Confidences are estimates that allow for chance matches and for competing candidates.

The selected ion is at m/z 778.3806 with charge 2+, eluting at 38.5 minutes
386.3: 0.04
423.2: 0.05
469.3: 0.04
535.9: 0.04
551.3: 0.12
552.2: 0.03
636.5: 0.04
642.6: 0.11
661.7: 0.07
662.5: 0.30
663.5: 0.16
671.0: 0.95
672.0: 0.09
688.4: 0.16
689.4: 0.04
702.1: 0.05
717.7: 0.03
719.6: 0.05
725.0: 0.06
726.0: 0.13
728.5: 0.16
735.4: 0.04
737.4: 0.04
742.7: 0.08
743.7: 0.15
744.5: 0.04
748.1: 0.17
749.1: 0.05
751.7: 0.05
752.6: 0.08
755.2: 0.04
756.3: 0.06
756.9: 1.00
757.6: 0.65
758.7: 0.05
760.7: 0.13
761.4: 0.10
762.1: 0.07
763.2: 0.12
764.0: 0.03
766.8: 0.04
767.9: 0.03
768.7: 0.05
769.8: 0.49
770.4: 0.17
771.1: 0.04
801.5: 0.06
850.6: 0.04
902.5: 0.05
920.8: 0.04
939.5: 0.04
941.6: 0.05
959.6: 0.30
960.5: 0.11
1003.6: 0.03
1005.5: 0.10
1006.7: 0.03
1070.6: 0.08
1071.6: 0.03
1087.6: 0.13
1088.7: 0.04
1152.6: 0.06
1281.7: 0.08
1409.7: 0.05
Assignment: [Carbamyl]-GDGPVQGTIHFEQK, 0.85; or something else, 0.15
PTMs: carbamylation on the N-terminus | Monoisotopic mass: 1554.7427 Da | Share of listed intensity explained: 43% | Backbone bonds with an ion: 12 of 13 | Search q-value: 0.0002 | Taxon: Mus musculus | Precursor neutral mass: 1554.747 Da
Peak assignments:
386.3: 0.04 = y3-18
423.2: 0.05 = ?
469.3: 0.04 = b5
535.9: 0.04 = ?
551.3: 0.12 = y4
552.2: 0.03 = y4+i
636.5: 0.04 = b7-18
642.6: 0.11 = y11(2+)
661.7: 0.07 = ?
662.5: 0.30 = ?
663.5: 0.16 = ?
671.0: 0.95 = y12(2+)
672.0: 0.09 = ?
688.4: 0.16 = y5
689.4: 0.04 = y5+i
702.1: 0.05 = ?
717.7: 0.03 = ?
719.6: 0.05 = ?
725.0: 0.06 = ?
726.0: 0.13 = ?
728.5: 0.16 = y13(2+)
735.4: 0.04 = ?
737.4: 0.04 = b8-18
742.7: 0.08 = ?
743.7: 0.15 = ?
744.5: 0.04 = ?
748.1: 0.17 = ?
749.1: 0.05 = ?
751.7: 0.05 = ?
752.6: 0.08 = ?
755.2: 0.04 = ?
756.3: 0.06 = ?
756.9: 1.00 = ?
757.6: 0.65 = ?
758.7: 0.05 = ?
760.7: 0.13 = ?
761.4: 0.10 = ?
762.1: 0.07 = ?
763.2: 0.12 = ?
764.0: 0.03 = ?
766.8: 0.04 = ?
767.9: 0.03 = ?
768.7: 0.05 = ?
769.8: 0.49 = precursor-18(2+)
770.4: 0.17 = ?
771.1: 0.04 = ?
801.5: 0.06 = y6
850.6: 0.04 = b9-18
902.5: 0.05 = y7
920.8: 0.04 = ?
939.5: 0.04 = ?
941.6: 0.05 = ?
959.6: 0.30 = y8
960.5: 0.11 = y8+i
1003.6: 0.03 = ?
1005.5: 0.10 = b10
1006.7: 0.03 = b10+i
1070.6: 0.08 = y9-17
1071.6: 0.03 = y9-17+i
1087.6: 0.13 = y9
1088.7: 0.04 = y9+i
1152.6: 0.06 = b11
1281.7: 0.08 = b12
1409.7: 0.05 = b13

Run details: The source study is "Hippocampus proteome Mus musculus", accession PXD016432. Species: Mus musculus. Digest: trypsin. The mass spectrometer used was Orbitrap Fusion ETD, with CID as the fragmentation method. MS2 resolution: low (0.5 m/z tolerance).